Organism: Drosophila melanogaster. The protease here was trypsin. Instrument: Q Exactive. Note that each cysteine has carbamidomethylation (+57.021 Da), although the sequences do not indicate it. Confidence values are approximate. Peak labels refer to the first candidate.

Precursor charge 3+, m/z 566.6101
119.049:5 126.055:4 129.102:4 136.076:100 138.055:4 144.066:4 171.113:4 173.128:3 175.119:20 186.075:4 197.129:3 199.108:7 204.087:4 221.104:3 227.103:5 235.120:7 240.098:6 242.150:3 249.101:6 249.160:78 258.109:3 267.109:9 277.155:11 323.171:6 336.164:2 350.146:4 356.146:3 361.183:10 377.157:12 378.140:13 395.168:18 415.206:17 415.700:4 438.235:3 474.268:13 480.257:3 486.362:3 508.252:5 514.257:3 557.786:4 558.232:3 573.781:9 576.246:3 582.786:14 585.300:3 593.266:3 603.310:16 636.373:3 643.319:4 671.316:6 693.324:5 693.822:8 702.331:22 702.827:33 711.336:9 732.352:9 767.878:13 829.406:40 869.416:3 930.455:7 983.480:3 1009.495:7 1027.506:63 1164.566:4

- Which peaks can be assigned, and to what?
  175.119 = y1 +R, 361.183 = y3 +AD, 474.268 = y4 +L, 603.310 = y5 +E, 732.352 = y6 +E, 829.406 = y7 +P, 415.206 = y7^2, 930.455 = y8 +T, 1027.506 = y9 +P, 514.257 = y9^2, 1164.566 = y10 +H, 582.786 = y10^2, 711.336 = y12^2 +QE, 767.878 = y13^2 +I, 277.155 = b2 +YI, 671.316 = b5 +QEH, 336.164 = b5^2, 869.416 = b7 +PT, 585.300 = y5-H2O, 1009.495 = y9-H2O, 573.781 = y10-H2O^2, 702.331 = y12-H2O^2, 702.827 = y12-NH3^2, 249.160 = a2, 643.319 = a5, 171.113 = int(PT-CO), 199.108 = int(PT), 227.103 = int(PE), 235.120 = int(HP), 240.098 = int(QE-H2O), 242.150 = int(IQ), 258.109 = int(QE), 267.109 = int(EH), 356.146 = int(PEE), 377.157 = int(QEH-H2O), 395.168 = int(QEH), 508.252 = int(IQEH), 136.076 = Imm-Y

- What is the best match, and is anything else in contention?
  YIQEHPTPEELADR (high)

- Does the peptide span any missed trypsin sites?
  No missed sites.

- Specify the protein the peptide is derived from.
  IP21189p (Cpr65Ea-RA, C4XVJ9), residues 113 to 126 (shared; other genes: 1).

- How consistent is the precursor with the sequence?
  The m/z should be 566.6092 in theory, so the error is +1.7 ppm.